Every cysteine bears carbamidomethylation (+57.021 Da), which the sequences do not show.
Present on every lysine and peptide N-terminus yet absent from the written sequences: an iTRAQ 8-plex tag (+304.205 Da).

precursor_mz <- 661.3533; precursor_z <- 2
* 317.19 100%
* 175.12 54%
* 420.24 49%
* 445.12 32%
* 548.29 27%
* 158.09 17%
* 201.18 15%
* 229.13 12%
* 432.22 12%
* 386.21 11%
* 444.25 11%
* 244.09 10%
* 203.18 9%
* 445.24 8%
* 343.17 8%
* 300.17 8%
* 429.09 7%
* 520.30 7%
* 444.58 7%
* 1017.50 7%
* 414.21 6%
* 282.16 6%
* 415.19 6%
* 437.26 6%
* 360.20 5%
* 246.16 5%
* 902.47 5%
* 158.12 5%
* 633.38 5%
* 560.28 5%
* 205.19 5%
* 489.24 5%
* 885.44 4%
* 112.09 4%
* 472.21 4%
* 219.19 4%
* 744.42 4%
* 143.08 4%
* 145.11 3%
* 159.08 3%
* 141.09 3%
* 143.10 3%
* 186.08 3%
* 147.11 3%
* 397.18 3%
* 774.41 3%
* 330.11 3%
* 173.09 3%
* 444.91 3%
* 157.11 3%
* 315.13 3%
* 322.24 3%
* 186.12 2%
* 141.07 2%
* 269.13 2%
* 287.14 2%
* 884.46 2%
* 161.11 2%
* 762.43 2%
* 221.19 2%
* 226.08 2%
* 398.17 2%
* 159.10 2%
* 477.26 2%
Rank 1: DQITAGN[+0.9840]AAR
P(correct): 99%
Mods: deamidation on N7; Elemental formula: C47[13C]7H92N17[15N]O20; Bond coverage: 8 of 9; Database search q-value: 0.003; Protein: Bifunctional phosphoribosylaminoimidazole carboxylase/phosphoribosylaminoimidazole succinocarboxamide synthetase (Paics, P51583); Position in protein: 37-46
Marked peaks: 317.19 y3; 175.12 y1; 420.24 b1; 548.29 b2; 158.09 y1-NH3; 229.13 y2-NH3; 432.22 y4; 244.09 int(AGN[+0.9840]); 300.17 y3-NH3; 520.30 a2; 414.21 y4-H2O; 415.19 y4-NH3; 246.16 y2; 902.47 y9; 633.38 a3; 560.28 y6; 489.24 y5; 885.44 y9-NH3; 112.09 imm R-NH3; 472.21 y5-NH3; 744.42 b4-H2O; 143.08 int(AA); 774.41 y8; 173.09 int(TA); 157.11 y1-H2O; 315.13 int(AGN[+0.9840]A); 884.46 y9-H2O; 762.43 b4

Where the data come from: The sample is from Rattus rattus. Recorded for this sample: material: INS-1E insulinoma cells; strain: INS-1E. The enzyme used for digestion was trypsin. Measured on LTQ Orbitrap Velos (HCD).